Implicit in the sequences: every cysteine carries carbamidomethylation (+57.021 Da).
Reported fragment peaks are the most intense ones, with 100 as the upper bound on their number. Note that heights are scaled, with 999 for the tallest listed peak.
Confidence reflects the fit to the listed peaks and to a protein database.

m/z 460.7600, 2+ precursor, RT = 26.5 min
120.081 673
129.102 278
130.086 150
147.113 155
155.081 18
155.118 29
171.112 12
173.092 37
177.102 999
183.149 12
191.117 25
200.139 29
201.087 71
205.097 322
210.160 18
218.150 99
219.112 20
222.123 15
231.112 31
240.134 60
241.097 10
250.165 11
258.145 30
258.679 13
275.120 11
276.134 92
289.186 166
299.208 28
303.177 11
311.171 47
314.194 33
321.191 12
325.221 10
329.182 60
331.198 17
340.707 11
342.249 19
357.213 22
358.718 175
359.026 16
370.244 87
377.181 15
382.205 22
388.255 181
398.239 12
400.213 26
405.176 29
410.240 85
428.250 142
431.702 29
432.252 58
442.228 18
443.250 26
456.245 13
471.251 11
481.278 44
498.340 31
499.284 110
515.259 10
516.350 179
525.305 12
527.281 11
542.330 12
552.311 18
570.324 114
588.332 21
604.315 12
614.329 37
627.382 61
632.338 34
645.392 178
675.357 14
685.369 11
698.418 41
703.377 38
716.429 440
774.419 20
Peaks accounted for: {"imm. F": 120.081, "y1-H2O": 129.102, "y1-NH3": 130.086, "y1": 147.113, "internal-VA": 171.112, "internal-AE-CO": 173.092, "a2": 177.102, "internal-FA-CO": 191.117, "y2-H2O": 200.139, "internal-AE": 201.087, "b2": 205.097, "y2": 218.150, "internal-FA": 219.112, "internal-EK-H2O": 240.134, "y5-NH3++": 250.165, "internal-EK": 258.145, "y5++": 258.679, "b3": 276.134, "y3": 289.186, "internal-KVA": 299.208, "internal-AEK-H2O": 311.171, "y6-H2O++": 314.194, "internal-AEK": 329.182, "internal-EKV": 357.213, "y7++": 358.718, "y4-H2O": 370.244, "a4": 377.181, "y4": 388.255, "b4": 405.176, "internal-AEKV": 428.250, "y8++": 432.252, "b5-H2O": 515.259, "y5": 516.350, "b6-H2O": 614.329, "y6-H2O": 627.382, "b6": 632.338, "y6": 645.392, "b7-H2O": 685.369, "y7-H2O": 698.418, "b7": 703.377, "y7": 716.429, "b8": 774.419}
ID: GFAEKVAAK (confidence 90%)
Monoisotopic mass: 919.5127 Da; Share of listed intensity explained: 85%; Bonds covered: 8 of 8; Protein: Fumarate hydratase, mitochondrial (FH, P07954); Location: 288-296; Protein's organism: Homo sapiens; Observed mass: 919.505 Da

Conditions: Material from Homo sapiens was analysed. How were the ions fragmented? By HCD.